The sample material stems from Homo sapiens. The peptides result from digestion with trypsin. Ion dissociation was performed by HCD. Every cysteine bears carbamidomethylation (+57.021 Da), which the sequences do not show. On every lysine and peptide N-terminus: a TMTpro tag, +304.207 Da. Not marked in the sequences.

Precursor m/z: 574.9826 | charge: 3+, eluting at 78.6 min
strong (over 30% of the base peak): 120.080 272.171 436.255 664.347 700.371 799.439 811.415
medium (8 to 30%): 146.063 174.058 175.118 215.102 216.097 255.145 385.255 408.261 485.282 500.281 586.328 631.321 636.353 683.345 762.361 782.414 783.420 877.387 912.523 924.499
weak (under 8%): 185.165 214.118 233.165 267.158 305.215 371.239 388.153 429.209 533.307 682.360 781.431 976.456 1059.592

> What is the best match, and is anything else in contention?
MPMFIVNTNVPR, probability 99%

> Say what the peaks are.
175.118 → y(1)
272.171 → y(2)
371.239 → y(3)
485.282 → y(4)
586.328 → y(5)
700.371 → y(6)
799.439 → y(7)
912.523 → y(8)
1059.592 → y(9)
436.255 → b(1)
533.307 → b(2)
664.347 → b(3)
811.415 → b(4)
924.499 → b(5)
255.145 → y(2)-NH3
682.360 → y(6)-H2O
683.345 → y(6)-NH3
781.431 → y(7)-H2O
782.414 → y(7)-NH3
408.261 → a(1)
636.353 → a(3)
783.420 → a(4)
214.118 → internal VN
216.097 → internal NT
429.209 → internal VNTN
120.080 → F immonium
305.215 → intact tag

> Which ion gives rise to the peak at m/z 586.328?
The signal at m/z 586.328 corresponds to y(5), namely the last 5 residues (TNVPR), charge 1+.

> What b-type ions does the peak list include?
b1, b2, b3, b4 and b5.